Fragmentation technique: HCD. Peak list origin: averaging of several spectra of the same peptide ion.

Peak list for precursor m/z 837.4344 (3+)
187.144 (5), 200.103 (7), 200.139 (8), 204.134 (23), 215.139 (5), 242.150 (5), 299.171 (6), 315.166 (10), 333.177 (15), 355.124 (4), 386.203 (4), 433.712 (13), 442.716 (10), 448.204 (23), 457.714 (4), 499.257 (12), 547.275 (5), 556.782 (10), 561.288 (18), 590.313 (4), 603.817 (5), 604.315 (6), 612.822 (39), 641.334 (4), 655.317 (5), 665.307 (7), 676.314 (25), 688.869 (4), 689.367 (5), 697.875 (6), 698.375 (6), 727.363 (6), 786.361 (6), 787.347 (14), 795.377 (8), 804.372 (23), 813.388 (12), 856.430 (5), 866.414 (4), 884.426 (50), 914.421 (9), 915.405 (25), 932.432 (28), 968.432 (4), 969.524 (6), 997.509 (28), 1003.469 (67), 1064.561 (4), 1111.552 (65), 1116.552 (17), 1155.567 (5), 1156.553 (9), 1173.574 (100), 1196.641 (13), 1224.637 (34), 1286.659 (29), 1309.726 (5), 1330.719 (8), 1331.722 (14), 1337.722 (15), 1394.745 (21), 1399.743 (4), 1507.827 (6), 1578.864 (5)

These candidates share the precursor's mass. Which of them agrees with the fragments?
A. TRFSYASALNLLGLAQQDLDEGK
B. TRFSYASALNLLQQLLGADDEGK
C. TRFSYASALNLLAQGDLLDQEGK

Candidate A. b and y ions matched to peaks: 26 for A, 17 for B and 16 for C.

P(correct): 99%
Matched peaks: 204.134 [y2], 333.177 [y3], 448.204 [y4], 561.288 [y5], 676.314 [y6], 804.372 [y7], 932.432 [y8], 1003.469 [y9], 1116.552 [y10], 1173.574 [y11], 1286.659 [y12], 1399.743 [y13], 655.317 [b5], 813.388 [b7], 884.426 [b8], 442.716 [b8++], 997.509 [b9], 499.257 [b9++], 1111.552 [b10], 1224.637 [b11], 612.822 [b11++], 1337.722 [b12], 1394.745 [b13], 697.875 [b13++], 1507.827 [b14], 1578.864 [b15], 315.166 [y3-H2O], 786.361 [y7-H2O], 787.347 [y7-NH3], 914.421 [y8-H2O], 915.405 [y8-NH3], 457.714 [y8-H2O++], 1155.567 [y11-H2O], 1156.553 [y11-NH3], 795.377 [b7-H2O], 866.414 [b8-H2O], 433.712 [b8-H2O++], 547.275 [b10-H2O++], 603.817 [b11-H2O++], 604.315 [b11-NH3++], 688.869 [b13-H2O++], 689.367 [b13-NH3++], 856.430 [a8], 969.524 [a9], 1196.641 [a11], 1309.726 [a12], 200.103 [internal AQ], 242.150 [internal GLA], 299.171 [internal ALN], 386.203 [internal SALN], 698.375 [b13++ iso1]